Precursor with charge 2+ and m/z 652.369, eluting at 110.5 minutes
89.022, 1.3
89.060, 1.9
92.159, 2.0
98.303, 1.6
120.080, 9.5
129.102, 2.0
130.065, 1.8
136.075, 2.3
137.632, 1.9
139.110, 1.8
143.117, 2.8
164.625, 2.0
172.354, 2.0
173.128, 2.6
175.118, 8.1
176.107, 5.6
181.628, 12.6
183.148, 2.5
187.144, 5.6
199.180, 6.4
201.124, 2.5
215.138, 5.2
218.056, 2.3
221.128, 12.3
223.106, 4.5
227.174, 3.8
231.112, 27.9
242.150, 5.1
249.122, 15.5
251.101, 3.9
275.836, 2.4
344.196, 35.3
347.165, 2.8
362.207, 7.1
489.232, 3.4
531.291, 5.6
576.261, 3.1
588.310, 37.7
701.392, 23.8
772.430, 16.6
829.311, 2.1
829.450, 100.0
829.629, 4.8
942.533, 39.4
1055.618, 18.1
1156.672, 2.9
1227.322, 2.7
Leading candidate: FTLLGAIGALGDR (confident)
PTMs: none
Elemental formula: C59H98N16O17
Calculated monoisotopic mass: 1302.7296 Da
Explained intensity: 83%
Peptide ends: one end was not made by the enzyme
Residues whose order the peaks leave open: A9-L10, G11-D12
Interpreted peaks:
175.118,y1 +R
347.165,y3 +GD
531.291,y5 +AL
588.310,y6 +G
701.392,y7 +I
772.430,y8 +A
829.450,y9 +G
942.533,y10 +L
1055.618,y11 +L
1156.672,y12 +T
249.122,b2 +FT
362.207,b3 +L
231.112,b2-H2O
344.196,b3-H2O
221.128,a2
187.144,internal TL-CO
199.180,internal LL-CO
215.138,internal TL
227.174,internal LL
242.150,internal LGA
120.080,F immonium

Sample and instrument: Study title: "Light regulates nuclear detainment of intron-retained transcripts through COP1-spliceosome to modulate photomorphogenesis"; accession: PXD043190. Species: Arabidopsis thaliana. Protein cleavage by trypsin. Instrument: Orbitrap Fusion, HCD.